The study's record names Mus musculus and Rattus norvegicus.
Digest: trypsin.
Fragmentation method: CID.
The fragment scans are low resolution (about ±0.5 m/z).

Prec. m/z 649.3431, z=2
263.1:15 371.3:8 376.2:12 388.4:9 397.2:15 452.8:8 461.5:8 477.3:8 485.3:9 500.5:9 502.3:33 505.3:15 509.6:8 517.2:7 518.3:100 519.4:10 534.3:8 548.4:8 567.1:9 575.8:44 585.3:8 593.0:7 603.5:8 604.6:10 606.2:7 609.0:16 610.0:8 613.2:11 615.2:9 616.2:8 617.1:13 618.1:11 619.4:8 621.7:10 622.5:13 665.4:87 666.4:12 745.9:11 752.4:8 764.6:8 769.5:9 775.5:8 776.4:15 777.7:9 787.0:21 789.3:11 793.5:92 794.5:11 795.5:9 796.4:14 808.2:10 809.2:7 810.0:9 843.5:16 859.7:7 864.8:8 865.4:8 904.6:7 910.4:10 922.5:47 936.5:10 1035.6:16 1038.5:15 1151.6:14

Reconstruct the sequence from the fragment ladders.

The precursor ion at m/z 649.3431 carries charge 2+, so its neutral mass is 1296.672 Da.

y series read C-terminus first; origin at water plus a proton (19.018):
y(n) 388.4: +369.4 = a gap (residues unknown)
y(n) 502.3: +113.9 = N
y(n) 665.4: +163.1 = Y
y(n) 793.5: +128.1 = K/Q
y(n) 922.5: +129.0 = E
y(n) 1035.6: +113.1 = L/I
Last y ion to MH+: 262.1 = maybe D + F, or D + M(+15.99), or M + M, or V + Y; order not shown

The b-ion series, read from the N-terminus, with a start of 1.007 (one proton):
b2 263.1: +262.1 = maybe D + F, or D + M(+15.99), or M + M, or V + Y; order not shown
b3 376.2: +113.1 = L/I
b4 505.3: +129.1 = E
b6 796.4: +291.1 = maybe C(+57.02) + M, or K/Q + Y; order not shown
b7 910.4: +114.0 = N
b8 1038.5: +128.1 = K/Q
b9 1151.6: +113.1 = L/I
Whole peptide (MH+, less water) minus the last b ion: 128.1 = K/Q

Reading, N- to C-terminus: [gap 262.1]LE(K/Q)YN(K/Q)L(K/Q) (unresolved stretches are given as masses). L stands for leucine or isoleucine, which have the same mass.

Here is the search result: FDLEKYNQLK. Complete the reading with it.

Gap 262.1 -> FD (262.095)
Total: 1296.671 Da calculated, 1296.672 Da from the precursor.

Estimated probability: 0.99
Fragment annotation: 388.4 = y3, 502.3 = y4, 665.4 = y5, 793.5 = y6, 397.2 = y6^2+, 922.5 = y7, 1035.6 = y8, 518.3 = y8^2+, 575.8 = y9^2+, 263.1 = b2, 376.2 = b3, 505.3 = b4, 796.4 = b6, 910.4 = b7, 1038.5 = b8, 1151.6 = b9, 371.3 = y3-NH3, 485.3 = y4-NH3, 775.5 = y6-H2O, 776.4 = y6-NH3, 904.6 = y7-H2O, 477.3 = a4, 666.4 = y5 isotope, 794.5 = y6 isotope